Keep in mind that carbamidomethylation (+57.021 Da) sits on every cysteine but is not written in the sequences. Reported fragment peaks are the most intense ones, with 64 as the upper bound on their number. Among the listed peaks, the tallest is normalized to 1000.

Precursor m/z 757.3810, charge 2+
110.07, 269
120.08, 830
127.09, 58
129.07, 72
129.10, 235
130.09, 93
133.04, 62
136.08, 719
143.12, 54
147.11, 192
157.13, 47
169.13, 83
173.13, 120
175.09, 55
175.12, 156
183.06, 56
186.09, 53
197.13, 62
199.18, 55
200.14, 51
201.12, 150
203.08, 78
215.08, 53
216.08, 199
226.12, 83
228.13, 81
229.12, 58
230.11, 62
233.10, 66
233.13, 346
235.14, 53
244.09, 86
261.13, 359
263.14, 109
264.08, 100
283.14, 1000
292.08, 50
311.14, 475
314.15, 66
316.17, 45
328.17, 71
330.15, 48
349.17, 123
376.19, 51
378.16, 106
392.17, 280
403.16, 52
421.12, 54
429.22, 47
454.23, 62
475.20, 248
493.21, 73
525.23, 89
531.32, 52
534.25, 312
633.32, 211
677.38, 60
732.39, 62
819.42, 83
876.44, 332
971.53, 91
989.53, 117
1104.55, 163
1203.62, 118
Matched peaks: y1 +K 147.11, y3 +SD 349.17, y5 +GQ 534.25, y6 +V 633.32, y7 +V 732.39, y8 +S 819.42, y9 +G 876.44, y10 +I 989.53, y11 +D 1104.55, y12 +V 1203.62, b2 +FY 311.14, b4 +VD 525.23, y1-H2O 129.10, y1-NH3 130.09, a2 283.14, internal GQ 186.09, internal DI-CO 201.12, internal DI 229.12, internal YV-CO 235.14, internal YV 263.14, internal YVD 378.16, imm(F) 120.08, imm(Y) 136.08
Best hit: FYVDIGSVVGQSDK
Posterior probability: 0.99
PTMs: none | Mass error: +0.9 ppm | Matched intensity: 58% | Cleavages seen: 10 of 13 | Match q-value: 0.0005 | Measured neutral mass: 1512.747 Da

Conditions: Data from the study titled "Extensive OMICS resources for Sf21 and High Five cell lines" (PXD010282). Organisms in this study: Spodoptera frugiperda and Trichoplusia ni. Recorded for this sample: strain: Sf21; material: cells; extract: tryptic peptides, high pH reversed-phase prefractionated; method: MaxQuant Andromeda peak list, HCD FTMS. Proteolysis was carried out with trypsin. These are deconvoluted peaks, so an ion of higher charge, the precursor included, can appear at its 1+ m/z.